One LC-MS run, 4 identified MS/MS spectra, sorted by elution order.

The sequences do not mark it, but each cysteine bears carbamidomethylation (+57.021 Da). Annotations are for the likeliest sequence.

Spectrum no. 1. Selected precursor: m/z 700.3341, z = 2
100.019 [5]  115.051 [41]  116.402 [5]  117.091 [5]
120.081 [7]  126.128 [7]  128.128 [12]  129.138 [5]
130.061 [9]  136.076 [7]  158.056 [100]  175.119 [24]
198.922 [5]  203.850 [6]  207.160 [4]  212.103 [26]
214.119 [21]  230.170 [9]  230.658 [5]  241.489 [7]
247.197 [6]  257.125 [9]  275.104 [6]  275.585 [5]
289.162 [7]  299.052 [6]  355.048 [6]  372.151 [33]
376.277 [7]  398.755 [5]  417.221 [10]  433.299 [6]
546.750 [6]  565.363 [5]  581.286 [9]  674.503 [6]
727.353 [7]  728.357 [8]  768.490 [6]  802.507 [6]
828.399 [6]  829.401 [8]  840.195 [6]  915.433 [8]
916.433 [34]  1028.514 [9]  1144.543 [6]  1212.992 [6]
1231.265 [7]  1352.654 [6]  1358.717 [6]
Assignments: y1 (175.12), y2 (289.16), y3 (417.22), y5 (727.35), y6 (828.40), y7 (915.43), y8 (1028.51), b1 (158.06), b2 (257.13), b3 (372.15), a1 (130.06), imm. F (120.08), imm. Y (136.08)
Best match: [+43.0058]-NVDLSTFYQNR
Confidence: confident
Mods: carbamylation on the N-terminus
Calculated mass: 1398.6528 Da
Bond coverage: 9 of 10

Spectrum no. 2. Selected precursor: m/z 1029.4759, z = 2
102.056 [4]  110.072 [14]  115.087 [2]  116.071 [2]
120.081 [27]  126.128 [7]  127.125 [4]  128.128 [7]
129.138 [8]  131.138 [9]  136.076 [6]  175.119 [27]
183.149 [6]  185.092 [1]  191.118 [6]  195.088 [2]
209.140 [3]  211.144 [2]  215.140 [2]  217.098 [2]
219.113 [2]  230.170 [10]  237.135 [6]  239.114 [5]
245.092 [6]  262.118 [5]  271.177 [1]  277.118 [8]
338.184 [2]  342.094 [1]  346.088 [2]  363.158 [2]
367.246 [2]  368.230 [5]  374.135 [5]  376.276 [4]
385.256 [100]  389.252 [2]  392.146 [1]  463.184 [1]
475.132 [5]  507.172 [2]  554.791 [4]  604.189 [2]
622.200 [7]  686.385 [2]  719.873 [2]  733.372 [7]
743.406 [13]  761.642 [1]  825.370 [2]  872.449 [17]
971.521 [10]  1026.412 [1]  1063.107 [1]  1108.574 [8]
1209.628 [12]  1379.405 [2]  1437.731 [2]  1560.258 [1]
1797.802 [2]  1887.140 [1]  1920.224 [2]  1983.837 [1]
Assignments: y1 (175.12), y3 (385.26), y6 (686.39), y7 (743.41), y8 (872.45), y9 (971.52), y10 (1108.57), y10++ (554.79), y11 (1209.63), y13 (1437.73), b2 (262.12), y2-NH3 (271.18), y3-H2O (367.25), y3-NH3 (368.23), internal PI-CO (183.15), internal HV-CO (209.14), internal PI (211.14), internal IT (215.14), internal HV (237.14), internal TH (239.11), internal FE (277.12), internal THV (338.18), internal DDD (346.09), internal FED-H2O (374.14), internal FED (392.15), internal EDDD (475.13), internal FEDD (507.17), imm. E (102.06), imm. H (110.07), imm. F (120.08)
Best match: [+43.0058]-AFEDDDITHVEGSVDPIR
Confidence: confident
Mods: carbamylation on the N-terminus
Calculated mass: 2056.9338 Da
Bond coverage: 10 of 17

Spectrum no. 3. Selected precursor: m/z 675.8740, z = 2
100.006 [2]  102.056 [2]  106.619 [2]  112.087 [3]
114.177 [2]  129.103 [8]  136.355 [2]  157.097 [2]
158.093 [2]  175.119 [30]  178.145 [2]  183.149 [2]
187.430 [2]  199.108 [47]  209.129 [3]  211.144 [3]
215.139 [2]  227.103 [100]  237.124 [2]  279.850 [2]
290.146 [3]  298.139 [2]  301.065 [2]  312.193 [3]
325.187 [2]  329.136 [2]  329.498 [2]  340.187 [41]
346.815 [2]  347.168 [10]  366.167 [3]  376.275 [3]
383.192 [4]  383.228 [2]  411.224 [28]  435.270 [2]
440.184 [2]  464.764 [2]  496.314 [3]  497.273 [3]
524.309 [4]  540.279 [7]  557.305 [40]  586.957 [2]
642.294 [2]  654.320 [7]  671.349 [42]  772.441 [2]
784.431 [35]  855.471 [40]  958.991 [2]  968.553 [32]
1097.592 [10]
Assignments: y1 (175.12), y2 (290.15), y3 (347.17), y5 (557.31), y6 (671.35), y7 (784.43), y8 (855.47), y9 (968.55), y10 (1097.59), b1 (157.10), b3 (383.19), y1-NH3 (158.09), y5-NH3 (540.28), y6-NH3 (654.32), a1 (129.10), internal PL-CO (183.15), internal PE-CO (199.11), internal PL (211.14), internal PE (227.10), internal INP (325.19), internal PEL (340.19), internal PELA (411.22), internal PELAI (524.31), imm. E (102.06), imm. R-NH3 (112.09)
Best match: [+43.0058]-IPELAINPLGDR
Confidence: confident
Mods: carbamylation on the N-terminus
Calculated mass: 1349.7303 Da
Bond coverage: 10 of 11

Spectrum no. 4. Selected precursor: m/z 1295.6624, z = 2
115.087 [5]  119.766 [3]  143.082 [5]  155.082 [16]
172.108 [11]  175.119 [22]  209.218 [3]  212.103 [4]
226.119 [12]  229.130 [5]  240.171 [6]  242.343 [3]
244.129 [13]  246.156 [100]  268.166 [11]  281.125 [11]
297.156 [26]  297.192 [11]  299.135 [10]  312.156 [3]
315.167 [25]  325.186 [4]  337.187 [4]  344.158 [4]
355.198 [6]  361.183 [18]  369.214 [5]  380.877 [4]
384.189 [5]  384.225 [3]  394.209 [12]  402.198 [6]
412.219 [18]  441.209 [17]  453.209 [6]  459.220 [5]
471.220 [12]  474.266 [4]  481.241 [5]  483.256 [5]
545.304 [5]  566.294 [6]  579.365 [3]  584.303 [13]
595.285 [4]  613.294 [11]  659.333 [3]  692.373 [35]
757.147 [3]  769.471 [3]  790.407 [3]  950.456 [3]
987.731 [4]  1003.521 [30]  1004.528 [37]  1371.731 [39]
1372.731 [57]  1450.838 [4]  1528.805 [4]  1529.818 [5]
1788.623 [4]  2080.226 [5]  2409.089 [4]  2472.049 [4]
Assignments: y1 (175.12), y2 (246.16), y3 (361.18), y4 (474.27), y5 (545.30), y6 (692.37), y9 (1003.52), y13 (1371.73), b1 (143.08), b2 (244.13), b3 (315.17), b4 (402.20), b5 (459.22), b7 (613.29), y2-NH3 (229.13), y3-NH3 (344.16), b2-H2O (226.12), b3-H2O (297.16), b4-H2O (384.19), b5-H2O (441.21), b7-H2O (595.29), a1 (115.09), internal GP (155.08), internal GPG (212.10), internal PGL (268.17), internal SGPG (299.14), internal PVD (312.16), internal GPGL (325.19), internal PGLS (355.20), internal PASL (369.21), y9 13C (1004.53), y13 13C (1372.73)
Best match: [+43.0058]-VTASGPGLSSYGVPASLPVDFAIDAR
Confidence: confident
Mods: carbamylation on the N-terminus
Calculated mass: 2589.3075 Da
Bond coverage: 14 of 25

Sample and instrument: This one is from Homo sapiens. Human lung cancer cell line U1810 was transfected with a miR-372-3p mimic (AAGUGC seed motif) or a control siRNA, in biological triplicate. Proteome changes were measured by TMT-10plex labelling with HiRIEF fractionation to find targets of AAGUGC-microRNAs. FASP tryptic digestion, TMT-10plex labelling, pooled and separated by HiRIEF isoelectric focusing (IPG strips), fractions run on nano C18 LC with Q Exactive, HCD MS/MS top 5. Recorded for this sample: strain: U1810; material: lung cancer cell line cells; time: 32 h after transfection; method: TMT-10plex, HiRIEF, Q Exactive. Proteolysis was carried out with trypsin. Spectra were acquired by HCD fragmentation.